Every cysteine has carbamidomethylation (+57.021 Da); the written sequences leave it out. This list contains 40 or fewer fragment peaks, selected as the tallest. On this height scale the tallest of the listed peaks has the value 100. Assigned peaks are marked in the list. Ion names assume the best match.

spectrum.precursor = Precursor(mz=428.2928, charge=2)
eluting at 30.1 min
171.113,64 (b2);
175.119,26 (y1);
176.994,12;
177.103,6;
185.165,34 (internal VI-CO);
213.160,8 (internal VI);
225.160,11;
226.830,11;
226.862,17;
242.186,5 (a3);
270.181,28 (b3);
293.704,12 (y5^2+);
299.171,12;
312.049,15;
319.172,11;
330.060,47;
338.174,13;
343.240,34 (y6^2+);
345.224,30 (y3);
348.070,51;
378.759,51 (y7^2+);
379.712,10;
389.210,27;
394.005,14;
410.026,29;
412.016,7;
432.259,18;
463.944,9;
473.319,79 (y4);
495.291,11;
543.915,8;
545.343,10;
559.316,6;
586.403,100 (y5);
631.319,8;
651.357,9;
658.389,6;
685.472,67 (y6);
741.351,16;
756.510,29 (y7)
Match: VAVIKAVR, firm, 99%
Modified residues: none
Calculated monoisotopic mass: 854.5702 Da
Precursor mass error: +1.0 ppm
Explained intensity: 59%
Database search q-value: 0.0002
From protein: Large ribosomal subunit protein bL12 (rplL, P0A7K4)
Location: 67-74

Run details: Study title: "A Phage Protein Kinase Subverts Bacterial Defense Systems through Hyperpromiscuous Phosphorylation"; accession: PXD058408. organism=Escherichia coli. The sample was digested using trypsin. Which fragmentation method? HCD.